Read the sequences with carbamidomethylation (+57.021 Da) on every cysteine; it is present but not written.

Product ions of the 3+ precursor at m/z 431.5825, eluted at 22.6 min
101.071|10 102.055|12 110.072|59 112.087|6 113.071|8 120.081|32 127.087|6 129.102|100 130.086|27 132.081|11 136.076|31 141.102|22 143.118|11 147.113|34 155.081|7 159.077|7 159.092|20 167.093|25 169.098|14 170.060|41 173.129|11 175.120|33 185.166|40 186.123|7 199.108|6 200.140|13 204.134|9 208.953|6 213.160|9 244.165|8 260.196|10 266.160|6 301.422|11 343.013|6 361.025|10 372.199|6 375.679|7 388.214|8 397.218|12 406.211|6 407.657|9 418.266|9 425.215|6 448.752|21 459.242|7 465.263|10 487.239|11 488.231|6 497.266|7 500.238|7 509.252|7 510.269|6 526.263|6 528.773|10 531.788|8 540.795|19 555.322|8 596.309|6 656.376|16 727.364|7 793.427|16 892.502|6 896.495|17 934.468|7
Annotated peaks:
* 129.102 = y1-H2O
* 110.072 = imm(H)
* 185.166 = a2
* 147.113 = y1
* 130.086 = y1-NH3
* 540.795 = y10++
* 656.376 = y6
* 793.427 = y7
* 397.218 = y7++
* 260.196 = y2
* 418.266 = y4
* 213.160 = b2
* 555.322 = y5
* 388.214 = y7-H2O++
* 531.788 = y10-H2O++
* 425.215 = int STVH
* 892.502 = y8
Likeliest peptide: VLSTVHTHSALK [confident]
PTMs: none; Chemical formula: C57H97N17O17; Error: +0.6 ppm; Share of listed intensity explained: 41%; Bonds covered: 8 of 11; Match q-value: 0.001; Protein's organism: Equus caballus; Residues whose order the peaks leave open: V1-L2, S3-T4, S9-A10

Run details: Source organism: Equus caballus. Recorded for this sample: material: embryo (conceptus). Cleavage enzyme: trypsin. The instrument in this experiment was Q Exactive HF; ions were fragmented by HCD.